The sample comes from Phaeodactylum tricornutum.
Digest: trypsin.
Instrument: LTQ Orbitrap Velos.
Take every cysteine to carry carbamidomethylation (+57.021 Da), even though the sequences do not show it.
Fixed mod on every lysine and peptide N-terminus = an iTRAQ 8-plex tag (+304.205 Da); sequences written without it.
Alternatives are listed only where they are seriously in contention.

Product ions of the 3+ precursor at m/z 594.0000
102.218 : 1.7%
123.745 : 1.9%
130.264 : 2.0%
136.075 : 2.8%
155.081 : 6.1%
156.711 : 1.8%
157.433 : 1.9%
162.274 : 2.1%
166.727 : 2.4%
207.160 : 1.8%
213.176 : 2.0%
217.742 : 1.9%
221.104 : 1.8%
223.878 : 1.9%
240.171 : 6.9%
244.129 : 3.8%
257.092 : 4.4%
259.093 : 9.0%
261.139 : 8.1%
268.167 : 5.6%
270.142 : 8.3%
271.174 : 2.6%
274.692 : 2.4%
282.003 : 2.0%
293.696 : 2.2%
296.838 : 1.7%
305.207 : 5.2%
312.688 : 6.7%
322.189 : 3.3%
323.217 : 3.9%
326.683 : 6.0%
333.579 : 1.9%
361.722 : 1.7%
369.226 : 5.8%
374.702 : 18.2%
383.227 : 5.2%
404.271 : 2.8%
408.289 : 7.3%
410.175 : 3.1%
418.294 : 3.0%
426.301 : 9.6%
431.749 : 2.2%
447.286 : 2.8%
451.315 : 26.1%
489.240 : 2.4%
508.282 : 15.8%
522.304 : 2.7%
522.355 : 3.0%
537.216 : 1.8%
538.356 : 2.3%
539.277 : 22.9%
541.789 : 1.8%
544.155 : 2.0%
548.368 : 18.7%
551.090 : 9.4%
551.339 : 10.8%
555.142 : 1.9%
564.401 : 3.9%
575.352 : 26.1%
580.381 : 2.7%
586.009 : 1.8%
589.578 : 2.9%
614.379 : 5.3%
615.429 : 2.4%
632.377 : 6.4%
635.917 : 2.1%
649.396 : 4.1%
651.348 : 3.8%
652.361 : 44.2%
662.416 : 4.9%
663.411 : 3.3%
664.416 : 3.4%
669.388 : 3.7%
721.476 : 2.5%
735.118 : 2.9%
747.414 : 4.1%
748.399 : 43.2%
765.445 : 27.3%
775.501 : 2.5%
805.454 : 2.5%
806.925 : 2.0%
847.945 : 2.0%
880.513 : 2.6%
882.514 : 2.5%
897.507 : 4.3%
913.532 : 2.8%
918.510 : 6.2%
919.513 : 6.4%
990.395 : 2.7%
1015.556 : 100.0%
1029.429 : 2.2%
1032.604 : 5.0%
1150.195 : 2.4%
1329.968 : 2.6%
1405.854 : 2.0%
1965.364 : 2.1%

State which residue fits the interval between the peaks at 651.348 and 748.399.
Here the gap is 97.051, a match for proline (P) with its residue mass of 97.053.

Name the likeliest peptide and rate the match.
SM[Oxidation]IIPGIPELFSR
Conf.: 99%

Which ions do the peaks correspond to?
155.08: int PG
268.17: int IPG
374.70: y6(2+)
508.28: y9(2+)
522.30: y4
539.28: b2
651.35: y5
652.36: b3
748.40: y6
765.45: b4
918.51: y8
919.51: b6
1015.56: y9
1032.60: b7

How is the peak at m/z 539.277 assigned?
What appears at m/z 539.277 is b2, namely the first 2 residues (SM), charge 1+.

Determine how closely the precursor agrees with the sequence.
Calc. m/z 594.0042, error -7.1 ppm.

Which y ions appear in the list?
y4, y5, y6, y8 and y9.

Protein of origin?
CSC1/OSCA1-like cytosolic domain-containing protein (PHATRDRAFT_41359, B7GE08), residues 514 to 526.